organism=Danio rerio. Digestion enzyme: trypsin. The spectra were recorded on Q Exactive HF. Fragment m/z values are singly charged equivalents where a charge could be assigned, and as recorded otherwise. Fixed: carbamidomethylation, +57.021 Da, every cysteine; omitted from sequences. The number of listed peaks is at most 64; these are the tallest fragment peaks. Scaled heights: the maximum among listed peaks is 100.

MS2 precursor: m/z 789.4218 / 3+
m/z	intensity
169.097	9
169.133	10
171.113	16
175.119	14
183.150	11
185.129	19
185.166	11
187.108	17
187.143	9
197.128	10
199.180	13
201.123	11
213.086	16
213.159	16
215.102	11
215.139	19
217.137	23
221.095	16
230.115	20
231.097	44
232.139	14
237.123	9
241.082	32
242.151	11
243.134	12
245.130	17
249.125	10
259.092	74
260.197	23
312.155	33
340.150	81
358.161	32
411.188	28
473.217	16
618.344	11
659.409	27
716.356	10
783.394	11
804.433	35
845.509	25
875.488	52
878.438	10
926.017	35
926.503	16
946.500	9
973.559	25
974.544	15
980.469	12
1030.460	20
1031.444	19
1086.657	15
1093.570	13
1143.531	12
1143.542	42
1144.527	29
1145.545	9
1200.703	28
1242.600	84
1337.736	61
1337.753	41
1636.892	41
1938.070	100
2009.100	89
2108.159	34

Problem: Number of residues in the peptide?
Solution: 22 residues in total.

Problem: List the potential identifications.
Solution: EEVASTLEAVHNIQSVSQALLK
Match probability: 0.99

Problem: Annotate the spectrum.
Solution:
* 1938.07 = y18
* 2009.10 = y19
* 340.15 = b3-H2O
* 259.09 = b2
* 875.49 = y16++
* 231.10 = a2
* 1337.75 = y12
* 1636.89 = y15
* 926.02 = y17++
* 2108.16 = y20
* 358.16 = b3
* 241.08 = b2-H2O
* 1200.70 = y11
* 411.19 = b4-H2O
* 659.41 = y6
* 973.56 = y9
* 845.51 = y8
* 260.20 = y2
* 185.13 = int. AL
* 215.14 = int. TL
* 187.11 = int. SV
* 171.11 = int. VA
* 1086.66 = y10
* 243.13 = int. LE
* 242.15 = int. IQ
* 197.13 = int. TL-H2O
* 169.10 = int. SV-H2O
* 187.14 = y3++